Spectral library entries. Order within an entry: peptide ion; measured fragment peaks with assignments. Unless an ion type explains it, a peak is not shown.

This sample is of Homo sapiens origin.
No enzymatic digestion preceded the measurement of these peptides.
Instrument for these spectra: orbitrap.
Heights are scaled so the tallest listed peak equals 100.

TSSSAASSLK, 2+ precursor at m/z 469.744
74.061   57 a1
84.081   17 K-NH3 immonium
86.097   14 L/I immonium
129.103   38 y1-H2O
130.086   7 y1-NH3
143.082   28 internal AA
147.076   6 internal SS-CO
147.112   15 y1
159.076   7 internal SA
161.092   74 a2
171.077   22 b2-H2O
175.071   8 internal SS
189.087   49 b2
258.109   6 b3-H2O
260.196   7 y2
347.229   8 y3
366.697   8 y8-H2O 2+
434.260   11 y4
505.299   33 y5
576.337   30 y6
663.370   45 y7
750.396   100 y8
837.426   16 y9
Reliability: confident